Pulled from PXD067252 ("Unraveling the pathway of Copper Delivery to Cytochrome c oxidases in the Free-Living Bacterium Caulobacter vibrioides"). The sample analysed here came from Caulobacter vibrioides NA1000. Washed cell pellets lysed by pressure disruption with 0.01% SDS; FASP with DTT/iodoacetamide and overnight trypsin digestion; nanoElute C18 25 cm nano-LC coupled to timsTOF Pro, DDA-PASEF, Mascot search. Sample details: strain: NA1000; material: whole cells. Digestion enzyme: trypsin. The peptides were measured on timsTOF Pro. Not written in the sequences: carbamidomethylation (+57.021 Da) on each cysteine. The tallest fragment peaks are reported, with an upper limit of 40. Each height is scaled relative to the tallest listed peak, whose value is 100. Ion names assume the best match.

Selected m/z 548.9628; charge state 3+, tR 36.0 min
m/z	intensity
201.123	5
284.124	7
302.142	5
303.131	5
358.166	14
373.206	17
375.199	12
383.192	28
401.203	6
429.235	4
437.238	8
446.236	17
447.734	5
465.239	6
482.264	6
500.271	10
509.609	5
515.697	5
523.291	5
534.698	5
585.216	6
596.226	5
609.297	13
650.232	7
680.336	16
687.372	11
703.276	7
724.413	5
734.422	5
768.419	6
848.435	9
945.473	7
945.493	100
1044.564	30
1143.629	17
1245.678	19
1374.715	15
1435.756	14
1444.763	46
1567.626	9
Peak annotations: y6 (848.435); y7 (945.493); y8 (1044.564); y9 (1143.629); y12 (1444.763); b2 (201.123); b4 (401.203); b4-18 (383.192); a4 (373.206); int. ETVV (429.235)
Interpretation: TVAETVVPDRPFWK (firm, 99%)
Modified residues: none; Molecular formula: C77H117N19O21; Precursor mass error: -0.3 ppm; Matched intensity: 51%; Bonds covered: 6 of 13; Protein: Carbonic anhydrase (CCNA_03684, A0A0H3CC78); Taxon: Caulobacter vibrioides; Observed mass: 1643.867 Da